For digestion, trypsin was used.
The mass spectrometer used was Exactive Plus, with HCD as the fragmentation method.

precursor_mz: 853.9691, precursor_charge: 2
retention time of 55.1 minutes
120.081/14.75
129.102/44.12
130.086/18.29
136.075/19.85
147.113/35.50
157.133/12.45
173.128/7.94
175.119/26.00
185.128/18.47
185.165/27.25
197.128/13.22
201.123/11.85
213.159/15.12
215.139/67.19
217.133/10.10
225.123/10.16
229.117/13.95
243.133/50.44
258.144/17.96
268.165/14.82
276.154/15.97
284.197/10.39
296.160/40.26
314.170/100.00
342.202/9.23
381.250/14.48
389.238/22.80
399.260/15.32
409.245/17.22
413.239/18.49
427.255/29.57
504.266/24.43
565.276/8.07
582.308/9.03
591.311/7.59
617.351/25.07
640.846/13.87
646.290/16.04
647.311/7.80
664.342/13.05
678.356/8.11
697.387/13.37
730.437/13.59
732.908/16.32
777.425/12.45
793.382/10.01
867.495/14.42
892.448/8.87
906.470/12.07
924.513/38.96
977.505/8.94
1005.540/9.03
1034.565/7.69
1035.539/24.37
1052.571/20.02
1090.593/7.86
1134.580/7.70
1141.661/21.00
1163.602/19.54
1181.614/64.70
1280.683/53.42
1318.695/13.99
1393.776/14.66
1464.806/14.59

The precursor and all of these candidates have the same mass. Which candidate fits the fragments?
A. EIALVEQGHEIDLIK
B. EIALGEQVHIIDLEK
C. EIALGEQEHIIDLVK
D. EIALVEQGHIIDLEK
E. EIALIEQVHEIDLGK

Option D.

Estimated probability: 99%
Annotation: y1 147.113; y2 276.154; y3 389.238; y4 504.266; y5 617.351; y6 730.437; y7 867.495; y8 924.513; y9 1052.571; y10 1181.614; y10^2+ 591.311; y11 1280.683; y11^2+ 640.846; y12 1393.776; y12^2+ 697.387; y13 1464.806; y13^2+ 732.908; b2 243.133; b3 314.170; b4 427.255; b9 977.505; b10 1090.593; b12 1318.695; y1-H2O 129.102; y1-NH3 130.086; y2-H2O 258.144; y9-H2O 1034.565; y9-NH3 1035.539; y10-H2O 1163.602; y10-H2O^2+ 582.308; b2-H2O 225.123; b3-H2O 296.160; b4-H2O 409.245; a2 215.139; a4 399.260; internal-IA-CO 157.133; internal-IA 185.128; internal-LV-CO 185.165; internal-VE-CO 201.123; internal-LV 213.159; internal-VE 229.117; internal-ALV 284.197; internal-LVE 342.202; internal-ALVE 413.239